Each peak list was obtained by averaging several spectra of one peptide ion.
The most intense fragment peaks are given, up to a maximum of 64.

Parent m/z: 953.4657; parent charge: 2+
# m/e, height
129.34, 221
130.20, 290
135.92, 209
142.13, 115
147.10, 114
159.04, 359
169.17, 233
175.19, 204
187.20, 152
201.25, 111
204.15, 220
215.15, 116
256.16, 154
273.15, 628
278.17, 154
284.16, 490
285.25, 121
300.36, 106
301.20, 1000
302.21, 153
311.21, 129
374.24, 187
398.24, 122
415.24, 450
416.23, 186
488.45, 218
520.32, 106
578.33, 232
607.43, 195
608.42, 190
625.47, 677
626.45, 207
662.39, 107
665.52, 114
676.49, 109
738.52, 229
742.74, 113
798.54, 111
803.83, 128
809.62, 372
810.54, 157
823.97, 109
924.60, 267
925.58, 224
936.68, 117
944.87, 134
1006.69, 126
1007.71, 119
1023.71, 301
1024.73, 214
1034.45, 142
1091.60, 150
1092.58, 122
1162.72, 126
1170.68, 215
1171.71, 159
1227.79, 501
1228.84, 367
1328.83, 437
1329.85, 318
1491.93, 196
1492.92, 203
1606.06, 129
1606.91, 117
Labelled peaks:
ion	m/z
y1	147.10
y2	204.15
y4	374.24
y5	488.45
y6	625.47
y7	738.52
y8	809.62
y9	924.60
y10	1023.71
y11	1170.68
y12	1227.79
y13	1328.83
y14	1491.93
b2	301.20
b3	415.24
b4	578.33
y1-NH3	130.20
y2-NH3	187.20
y3-NH3	300.36
y6-H2O	607.43
b2-NH3	284.16
b3-NH3	398.24
b5-NH3	662.39
a2	273.15
p-H2O(2+)	944.87
Imm-W	159.04
y6 13C	626.45
y8 13C	810.54
y10 13C	1024.73
y11 13C	1171.71
y12 13C	1228.84
y13 13C	1329.85
y14 13C	1492.92
Best candidate: NWNYTGFVDAIHNGLGK, 99%
Modified residues: none; Monoisotopic mass: 1904.9169 Da; Bond coverage: 14 of 16; Source protein: Pyruvate decarboxylase 3 (PDC3, Q05327); Order not fixed by the main ion series: N1-W2, G14-L15

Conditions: The sample material stems from Zea mays. Fragmentation was carried out by HCD. Low-resolution MS/MS; allow 0.5 m/z on fragment masses.